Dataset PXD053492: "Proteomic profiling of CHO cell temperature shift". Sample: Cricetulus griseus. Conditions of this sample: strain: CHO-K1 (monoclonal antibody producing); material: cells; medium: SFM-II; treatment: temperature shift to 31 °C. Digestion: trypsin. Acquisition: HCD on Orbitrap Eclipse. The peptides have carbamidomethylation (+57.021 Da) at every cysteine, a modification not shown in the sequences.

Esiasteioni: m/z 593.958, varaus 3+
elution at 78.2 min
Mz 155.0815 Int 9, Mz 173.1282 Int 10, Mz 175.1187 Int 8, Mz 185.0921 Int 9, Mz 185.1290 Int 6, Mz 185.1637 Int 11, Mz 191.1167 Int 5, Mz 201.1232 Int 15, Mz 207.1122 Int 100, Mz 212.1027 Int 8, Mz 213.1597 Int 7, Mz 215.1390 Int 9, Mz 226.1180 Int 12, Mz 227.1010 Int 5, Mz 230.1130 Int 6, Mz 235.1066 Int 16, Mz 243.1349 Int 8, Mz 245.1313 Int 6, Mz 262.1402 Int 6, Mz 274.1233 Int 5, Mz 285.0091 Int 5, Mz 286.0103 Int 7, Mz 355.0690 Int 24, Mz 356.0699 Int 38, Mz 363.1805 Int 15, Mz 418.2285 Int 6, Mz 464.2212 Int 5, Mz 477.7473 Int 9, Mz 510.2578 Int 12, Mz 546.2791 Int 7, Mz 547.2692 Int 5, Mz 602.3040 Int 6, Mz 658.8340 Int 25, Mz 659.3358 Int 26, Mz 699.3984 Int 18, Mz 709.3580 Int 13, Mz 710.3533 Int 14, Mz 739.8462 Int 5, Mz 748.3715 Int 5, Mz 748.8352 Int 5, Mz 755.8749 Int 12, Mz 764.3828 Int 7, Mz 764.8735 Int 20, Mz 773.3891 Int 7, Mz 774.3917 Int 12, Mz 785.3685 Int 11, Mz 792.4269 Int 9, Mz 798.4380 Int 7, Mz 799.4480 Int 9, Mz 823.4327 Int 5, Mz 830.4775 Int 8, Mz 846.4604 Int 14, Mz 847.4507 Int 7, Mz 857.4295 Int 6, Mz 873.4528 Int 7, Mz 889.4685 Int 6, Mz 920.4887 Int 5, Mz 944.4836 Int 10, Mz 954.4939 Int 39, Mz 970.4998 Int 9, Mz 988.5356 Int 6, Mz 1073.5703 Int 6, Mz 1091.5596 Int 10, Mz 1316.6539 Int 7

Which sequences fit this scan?
SFQTPQHPSFLFTDK
Est. probability: 0.99

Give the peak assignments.
* 262.14 = y2
* 363.18 = y3
* 510.26 = y4
* 857.43 = y7
* 954.49 = y8
* 477.75 = y8++
* 1091.56 = y9
* 546.28 = y9++
* 1316.65 = y11
* 658.83 = y11++
* 773.39 = y13++
* 235.11 = b2
* 464.22 = b4
* 709.36 = b12++
* 764.38 = y13-H2O++
* 764.87 = y13-NH3++
* 207.11 = a2
* 185.09 = internal PS
* 212.10 = internal QT-H2O
* 226.12 = internal PQ
* 230.11 = internal QT
* 659.34 = y11++ iso1

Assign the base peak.
Peak m/z 207.1122 -> a2: the first 2 residues (SF), charge 1+, minus CO.

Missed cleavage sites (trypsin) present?
Count: 0.

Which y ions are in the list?
y2, y3, y4, y7, y8, y9, y11 and y13.